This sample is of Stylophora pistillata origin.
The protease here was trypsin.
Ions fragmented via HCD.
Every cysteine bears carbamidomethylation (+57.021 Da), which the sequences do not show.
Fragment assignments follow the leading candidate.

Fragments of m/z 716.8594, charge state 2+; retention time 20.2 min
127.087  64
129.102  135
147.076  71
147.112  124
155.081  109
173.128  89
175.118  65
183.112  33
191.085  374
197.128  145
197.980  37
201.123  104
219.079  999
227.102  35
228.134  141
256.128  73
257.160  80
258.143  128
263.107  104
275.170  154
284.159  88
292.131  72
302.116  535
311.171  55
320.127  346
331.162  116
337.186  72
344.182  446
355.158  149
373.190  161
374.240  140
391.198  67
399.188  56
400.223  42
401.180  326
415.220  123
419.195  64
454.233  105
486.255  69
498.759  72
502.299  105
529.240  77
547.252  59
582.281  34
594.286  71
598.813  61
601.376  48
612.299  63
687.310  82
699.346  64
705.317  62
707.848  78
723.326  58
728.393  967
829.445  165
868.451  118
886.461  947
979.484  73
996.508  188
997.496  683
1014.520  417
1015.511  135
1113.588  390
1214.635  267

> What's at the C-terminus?
Lysine, symbol K.

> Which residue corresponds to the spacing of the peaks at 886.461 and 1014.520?
The distance between the peaks is 128.059, which fits the residue mass of glutamine (Q), 128.059.

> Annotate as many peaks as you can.
147.112 = y1, 275.170 = y2, 374.240 = y3, 502.299 = y4, 728.393 = y6, 829.445 = y7, 415.220 = y7++, 886.461 = y8, 1014.520 = y9, 1113.588 = y10, 1214.635 = y11, 219.079 = b2, 320.127 = b3, 419.195 = b4, 547.252 = b5, 705.317 = b7, 129.102 = y1-H2O, 257.160 = y2-H2O, 258.143 = y2-NH3, 868.451 = y8-H2O, 996.508 = y9-H2O, 997.496 = y9-NH3, 498.759 = y9-H2O++, 598.813 = y11-H2O++, 155.081 = b2-CH4SO, 256.128 = b3-CH4SO, 302.116 = b3-H2O, 401.180 = b4-H2O, 529.240 = b5-H2O, 687.310 = b7-H2O, 191.085 = a2, 292.131 = a3, 391.198 = a4, 707.848 = prec-H2O++, 173.128 = int TV-CO, 183.112 = int TV-H2O, 201.123 = int TV, 227.102 = int PE, 228.134 = int VQ, 355.158 = int PEQ

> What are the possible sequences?
1. M(+15.99)ATVQGTPEQVQK (almost certain)